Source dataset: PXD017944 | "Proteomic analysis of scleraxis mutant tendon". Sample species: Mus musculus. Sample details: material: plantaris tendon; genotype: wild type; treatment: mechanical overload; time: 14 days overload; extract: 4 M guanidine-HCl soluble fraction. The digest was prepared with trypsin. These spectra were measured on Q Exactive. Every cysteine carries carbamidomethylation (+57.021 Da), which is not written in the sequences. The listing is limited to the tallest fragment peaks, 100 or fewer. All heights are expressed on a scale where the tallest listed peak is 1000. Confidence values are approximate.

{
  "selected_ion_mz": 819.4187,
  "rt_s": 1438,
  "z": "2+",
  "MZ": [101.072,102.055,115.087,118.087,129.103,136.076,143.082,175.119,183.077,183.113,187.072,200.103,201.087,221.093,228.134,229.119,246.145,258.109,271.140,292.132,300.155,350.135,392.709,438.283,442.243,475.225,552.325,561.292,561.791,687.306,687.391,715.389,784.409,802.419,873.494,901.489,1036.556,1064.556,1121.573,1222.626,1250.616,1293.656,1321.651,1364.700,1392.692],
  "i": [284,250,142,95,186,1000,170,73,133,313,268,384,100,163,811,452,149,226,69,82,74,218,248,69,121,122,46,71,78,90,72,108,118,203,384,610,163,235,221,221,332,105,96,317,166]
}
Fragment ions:
* 118.087 = y1 +V
* 246.145 = y2 +Q
* 438.283 = b4
* 552.325 = b5 +N
* 715.389 = b6 +Y
* 802.419 = b7 +S
* 901.489 = b8 +V
* 1064.556 = b9 +Y
* 1121.573 = b10 +G
* 561.292 = b10^2+
* 1250.616 = b11 +E
* 1321.651 = b12 +A
* 1392.692 = b13 +A
* 228.134 = y2-H2O
* 229.119 = y2-NH3
* 300.155 = y3-NH3
* 784.409 = b7-H2O
* 392.709 = b7-H2O^2+
* 442.243 = b8-H2O^2+
* 687.391 = a6
* 873.494 = a8
* 1036.556 = a9
* 1222.626 = a11
* 1293.656 = a12
* 1364.700 = a13
* 115.087 = AA-CO internal
* 143.082 = AA internal
* 183.077 = EA-H2O internal
* 187.072 = GE internal
* 200.103 = AQ internal
* 201.087 = EA internal
* 221.093 = YG internal
* 258.109 = GEA internal
* 271.140 = AAQ internal
* 350.135 = YGE internal
* 101.072 = immonium Q
* 102.055 = immonium E
* 136.076 = immonium Y
* 561.791 = b10^2+ 13C
Match: RPAINYSVYGEAAQV
Conf.: secure
Modifications: none
Share of listed intensity explained: 91%
Bond coverage: 11 of 14
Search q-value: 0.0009
Organism: Mus musculus
Specificity: one end was not made by the enzyme
Order not shown by the fragments: R1-I4